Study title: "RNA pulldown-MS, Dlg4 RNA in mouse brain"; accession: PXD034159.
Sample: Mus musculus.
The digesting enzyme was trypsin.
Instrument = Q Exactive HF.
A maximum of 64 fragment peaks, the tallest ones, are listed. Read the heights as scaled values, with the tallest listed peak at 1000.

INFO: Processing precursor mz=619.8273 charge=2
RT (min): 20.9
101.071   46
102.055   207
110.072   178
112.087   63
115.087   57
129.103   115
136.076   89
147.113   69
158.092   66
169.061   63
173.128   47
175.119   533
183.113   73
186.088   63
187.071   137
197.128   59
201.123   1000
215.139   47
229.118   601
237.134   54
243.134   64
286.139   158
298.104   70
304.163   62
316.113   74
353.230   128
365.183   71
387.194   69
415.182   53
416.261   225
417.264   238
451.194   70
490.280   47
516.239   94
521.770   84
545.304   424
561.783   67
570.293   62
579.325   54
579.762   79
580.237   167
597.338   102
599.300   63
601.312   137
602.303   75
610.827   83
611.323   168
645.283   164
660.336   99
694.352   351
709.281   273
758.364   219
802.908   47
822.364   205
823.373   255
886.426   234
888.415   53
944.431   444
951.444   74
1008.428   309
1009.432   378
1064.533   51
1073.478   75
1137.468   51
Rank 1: VPRPEN(deam)EQLR
Conf.: very strong
Mods: deamidation on N6
Elemental formula: C52H87N17O18
Precursor mass error: -1.2 ppm
Matched intensity: 30%
Bond coverage: 8 of 9
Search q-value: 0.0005
Source protein: Protein LSM14 homolog A (Lsm14a, Q8K2F8)
Location: 244-253
Measured neutral mass: 1237.640 Da
Residues whose order the peaks leave open: P4-E5
Annotated peaks: 175.12 -> y1, 545.30 -> y4, 694.35 -> b6, 886.43 -> y7, 416.26 -> y3, 102.06 -> immonium E, 353.23 -> b3, 660.34 -> y5, 521.77 -> y8^2+, 610.83 -> parent-H2O^2+, 951.44 -> b8, 561.78 -> y9-NH3^2+, 158.09 -> y1-NH3, 112.09 -> immonium R-NH3, 570.29 -> y9^2+, 197.13 -> b2, 579.33 -> b5, 1064.53 -> b9, 101.07 -> immonium Q